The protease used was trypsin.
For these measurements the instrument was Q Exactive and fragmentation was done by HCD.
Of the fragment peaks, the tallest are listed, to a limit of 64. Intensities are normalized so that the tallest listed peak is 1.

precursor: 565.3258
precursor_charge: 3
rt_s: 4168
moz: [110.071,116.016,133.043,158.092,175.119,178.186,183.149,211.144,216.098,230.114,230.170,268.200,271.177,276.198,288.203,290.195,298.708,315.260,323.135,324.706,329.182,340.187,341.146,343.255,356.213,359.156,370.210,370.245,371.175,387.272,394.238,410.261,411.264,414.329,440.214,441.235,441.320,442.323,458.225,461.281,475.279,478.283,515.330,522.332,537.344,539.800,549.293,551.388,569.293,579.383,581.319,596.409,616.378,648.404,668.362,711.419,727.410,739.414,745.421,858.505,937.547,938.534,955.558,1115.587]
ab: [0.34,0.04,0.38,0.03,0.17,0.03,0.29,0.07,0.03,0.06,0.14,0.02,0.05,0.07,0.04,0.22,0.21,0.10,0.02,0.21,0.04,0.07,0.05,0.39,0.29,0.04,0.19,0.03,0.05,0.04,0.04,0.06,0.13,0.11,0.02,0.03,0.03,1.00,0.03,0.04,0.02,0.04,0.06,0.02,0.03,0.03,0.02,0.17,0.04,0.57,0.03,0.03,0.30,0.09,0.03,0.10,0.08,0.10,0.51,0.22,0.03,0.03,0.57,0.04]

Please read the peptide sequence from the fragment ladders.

Precursor m/z = 565.3258, charge = 3+, neutral mass = 1692.956 Da.

Starting from water plus a proton (19.018), the y series reads from the C-terminus:
y1 175.119: +156.101 = R
y2 288.203: +113.084 = L/I
y3 387.272: +99.069 = V
y4 515.330: +128.058 = Q
y5 616.378: +101.048 = T
y6 745.421: +129.043 = E
y7 858.505: +113.084 = L/I
y8 955.558: +97.053 = P
y9 1115.587: +160.029 = C(+57.02)
From the last y ion to the intact peptide (MH+): 578.38 = residues not identified by this step

Stepping through the b ions from the N-terminus, beginning from a proton (1.007):
b1 343.255: +342.248 = L/I with the terminal +229.16
b2 442.323: +99.068 = V
b3 579.383: +137.060 = H
b4 739.414: +160.031 = C(+57.02)

(+229.16)-LVHC(+57.02)PIETQVLR matches; calculated mass 1692.955 Da. Telling L from I takes more than these masses.

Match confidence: 99%
Ion assignments:
110.07  imm. H
133.04  imm. C(cam)
158.09  y1-NH3
175.12  y1
183.15  int. PI-CO
211.14  int. PI
230.11  int. TQ
230.17  cleaved tag
271.18  y2-NH3
288.20  y2
290.20  b3++
315.26  a1
329.18  int. TQV
340.19  int. PIE
341.15  int. ETQ-H2O
343.26  b1
359.16  int. ETQ
370.21  b4++
370.25  y3-NH3
371.18  int. C(+57.02)PI
387.27  y3
414.33  a2
441.24  int. PIET
442.32  b2
458.23  int. ETQV
475.28  b6++
478.28  y8++
515.33  y4
539.80  b7++
549.29  y9-H2O++
551.39  a3
569.29  int. PIETQ
579.38  b3
581.32  b8-H2O++
616.38  y5
668.36  int. PIETQV
711.42  a4
727.41  y6-H2O
739.41  b4
745.42  y6
858.51  y7
937.55  y8-H2O
938.53  y8-NH3
955.56  y8
1115.59  y9